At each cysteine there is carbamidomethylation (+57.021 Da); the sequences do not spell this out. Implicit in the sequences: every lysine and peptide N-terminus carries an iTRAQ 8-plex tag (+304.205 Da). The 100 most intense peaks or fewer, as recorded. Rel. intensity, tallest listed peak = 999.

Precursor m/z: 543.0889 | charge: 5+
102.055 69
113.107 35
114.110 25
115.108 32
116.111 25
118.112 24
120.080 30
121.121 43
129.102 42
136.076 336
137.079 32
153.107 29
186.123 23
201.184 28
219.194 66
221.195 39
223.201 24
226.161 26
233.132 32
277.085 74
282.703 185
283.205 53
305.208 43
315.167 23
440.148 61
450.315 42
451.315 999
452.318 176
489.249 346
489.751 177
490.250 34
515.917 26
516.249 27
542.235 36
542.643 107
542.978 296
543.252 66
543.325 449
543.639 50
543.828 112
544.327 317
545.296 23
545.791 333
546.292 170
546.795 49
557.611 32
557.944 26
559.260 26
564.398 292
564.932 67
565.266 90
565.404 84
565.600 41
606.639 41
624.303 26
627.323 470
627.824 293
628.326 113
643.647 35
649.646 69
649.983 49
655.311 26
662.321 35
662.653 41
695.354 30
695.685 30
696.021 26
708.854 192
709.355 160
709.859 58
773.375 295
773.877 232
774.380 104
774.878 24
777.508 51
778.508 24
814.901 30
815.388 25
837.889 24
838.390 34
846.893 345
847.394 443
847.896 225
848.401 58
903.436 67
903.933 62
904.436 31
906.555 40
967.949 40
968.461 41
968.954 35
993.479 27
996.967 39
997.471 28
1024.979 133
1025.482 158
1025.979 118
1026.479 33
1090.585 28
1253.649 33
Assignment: TREGNDLYYEM[Oxidation]IEGGVIK
Probability correct: 99%
Alternatives: none
Mods: oxidation on M11
Chemical formula: C105[13C]14H191N29[15N]2O38S
Calculated mass: 2710.4097 Da
Mass error: -0.6 ppm
Protein: ATP synthase subunit beta (atpB, B7FS46)
Protein's organism: Phaeodactylum tricornutum
Residues the ladder does not order: T1-D6
Peaks accounted for: 451.315 [y1], 226.161 [y1++], 564.398 [y2], 282.703 [y2++], 777.508 [y5], 906.555 [y6], 489.249 [b6++], 1090.585 [b7], 545.791 [b7++], 1253.649 [b8], 627.323 [b8++], 708.854 [b9++], 773.375 [b10++], 846.893 [b11++], 903.436 [b12++], 967.949 [b13++], 1024.979 [b15++], 837.889 [b11-H2O++], 838.390 [b11-NH3++], 277.085 [int EM[Oxidation]], 440.148 [int YEM[Oxidation]], 102.055 [immonium E], 136.076 [immonium Y], 113.107 [reporter], 114.110 [reporter], 115.108 [reporter], 116.111 [reporter], 118.112 [reporter], 121.121 [reporter], 137.079 [immonium Y M+1], 283.205 [y2++ M+1], 452.318 [y1 M+1], 489.751 [b6++ M+1], 490.250 [b6++ M+2], 546.292 [b7++ M+1], 546.795 [b7++ M+2], 565.404 [y2 M+1], 627.824 [b8++ M+1], 628.326 [b8++ M+2], 709.355 [b9++ M+1], 709.859 [b9++ M+2], 773.877 [b10++ M+1], 774.380 [b10++ M+2], 774.878 [b10++ M+3], 778.508 [y5 M+1], 847.394 [b11++ M+1], 847.896 [b11++ M+2], 848.401 [b11++ M+3], 903.933 [b12++ M+1], 904.436 [b12++ M+2], 1025.482 [b15++ M+1], 1025.979 [b15++ M+2], 1026.479 [b15++ M+3]

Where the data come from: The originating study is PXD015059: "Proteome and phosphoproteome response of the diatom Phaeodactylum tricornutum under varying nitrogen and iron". This sample is of Phaeodactylum tricornutum origin. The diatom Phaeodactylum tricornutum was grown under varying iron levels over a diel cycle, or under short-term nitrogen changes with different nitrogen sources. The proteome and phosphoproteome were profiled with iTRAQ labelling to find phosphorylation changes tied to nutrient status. Sample conditions: material: cells. Enzyme used for proteolysis: trypsin. Spectrometer: LTQ Orbitrap Velos.